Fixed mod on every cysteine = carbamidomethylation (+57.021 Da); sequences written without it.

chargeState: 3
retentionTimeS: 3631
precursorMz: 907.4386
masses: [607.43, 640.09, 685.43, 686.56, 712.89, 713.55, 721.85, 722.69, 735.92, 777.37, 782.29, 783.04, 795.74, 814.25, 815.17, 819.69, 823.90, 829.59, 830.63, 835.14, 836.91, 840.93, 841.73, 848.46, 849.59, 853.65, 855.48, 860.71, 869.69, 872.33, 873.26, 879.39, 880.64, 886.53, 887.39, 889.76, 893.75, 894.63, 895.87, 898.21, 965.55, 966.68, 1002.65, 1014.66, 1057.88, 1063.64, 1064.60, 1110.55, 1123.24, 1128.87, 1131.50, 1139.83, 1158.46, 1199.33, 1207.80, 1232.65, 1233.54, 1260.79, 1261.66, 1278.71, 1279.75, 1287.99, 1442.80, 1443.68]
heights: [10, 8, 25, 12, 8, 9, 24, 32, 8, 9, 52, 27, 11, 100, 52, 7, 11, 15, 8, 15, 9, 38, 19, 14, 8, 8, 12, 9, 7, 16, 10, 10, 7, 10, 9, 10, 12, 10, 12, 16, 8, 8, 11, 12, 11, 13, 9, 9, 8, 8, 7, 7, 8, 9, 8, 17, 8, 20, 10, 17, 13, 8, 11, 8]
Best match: ISPEDTHLAVSQPLTEM(ox)FTNSVCK
Confidence: near certain
Mods: oxidation on M17
Molecular formula: C116H186N30O41S2
Calculated monoisotopic mass: 2719.2833 Da
Precursor mass error: +3.9 ppm
Share of listed intensity explained: 31%
Bond coverage: 10 of 23
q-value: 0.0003
Protein: Small glutamine-rich tetratricopeptide repeat-containing protein beta (Sgtb, Q8VD33)
Location: 45-68
Protein's organism: Mus musculus
Neutral mass: 2719.294 Da
Stretches of unproven order: I1-S2, P3-V10, S11-Q12, P13-L14, F18-T19, N20-V22
Peaks accounted for: y5 607.43, y7 855.48, y8 1002.65, y9 1131.50, y10 1232.65, y12 1442.80, y12++ 721.85, y14++ 829.59, y22++ 1260.79, y22+++ 840.93, b10 1063.64, b12 1278.71, b12++ 640.09, b15++ 795.74, b19++ 1057.88, b22++ 1207.80, b23++ 1287.99, y12-H2O++ 712.89, b14-H2O++ 735.92, b10 isotope 1064.60, y10 isotope 1233.54, b12 isotope 1279.75, y12 isotope 1443.68

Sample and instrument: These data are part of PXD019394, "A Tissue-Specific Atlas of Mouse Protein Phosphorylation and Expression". The sample was obtained from Mus musculus. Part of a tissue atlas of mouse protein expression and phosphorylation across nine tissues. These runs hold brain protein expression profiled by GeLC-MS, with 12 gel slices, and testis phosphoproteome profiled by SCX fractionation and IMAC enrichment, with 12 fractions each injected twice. Experimental condition: run type: fraction series; material: brain; extract: whole proteome, in-gel tryptic digest; fraction: 9. Digest: trypsin. Instrument: LTQ Orbitrap, CID. The fragment scans are low resolution (about ±0.5 m/z).